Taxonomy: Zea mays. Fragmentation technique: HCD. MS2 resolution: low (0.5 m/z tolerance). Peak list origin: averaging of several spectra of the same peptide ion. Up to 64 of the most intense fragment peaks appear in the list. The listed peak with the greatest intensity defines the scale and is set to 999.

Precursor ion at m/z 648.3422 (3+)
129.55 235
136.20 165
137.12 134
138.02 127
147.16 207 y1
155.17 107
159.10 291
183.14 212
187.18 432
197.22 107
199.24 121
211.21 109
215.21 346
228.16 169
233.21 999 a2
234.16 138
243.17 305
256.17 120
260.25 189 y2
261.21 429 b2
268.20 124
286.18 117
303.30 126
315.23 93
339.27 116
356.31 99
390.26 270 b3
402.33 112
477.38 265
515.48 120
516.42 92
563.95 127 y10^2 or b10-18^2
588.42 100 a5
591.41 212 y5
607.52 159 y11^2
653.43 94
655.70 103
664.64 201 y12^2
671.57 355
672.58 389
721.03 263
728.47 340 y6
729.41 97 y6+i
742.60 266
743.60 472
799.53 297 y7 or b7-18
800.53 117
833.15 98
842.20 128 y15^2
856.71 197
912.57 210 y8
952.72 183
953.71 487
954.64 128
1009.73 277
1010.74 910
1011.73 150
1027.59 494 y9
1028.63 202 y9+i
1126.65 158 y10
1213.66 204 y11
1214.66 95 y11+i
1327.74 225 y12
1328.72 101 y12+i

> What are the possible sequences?
FLEILNSVDLAHSDELK
Confidence: 99%

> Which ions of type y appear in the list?
y1, y2, y5, y6, y8, y9, y10, y11, y12 and y15.

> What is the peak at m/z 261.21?
The ion b2 accounts for m/z 261.21: the first 2 residues (FL), charge 1+.

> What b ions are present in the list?
b2 and b3.

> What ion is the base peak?
Ion: a2. m/z: 233.21. Corresponds to the first 2 residues (FL), charge 1+, minus CO.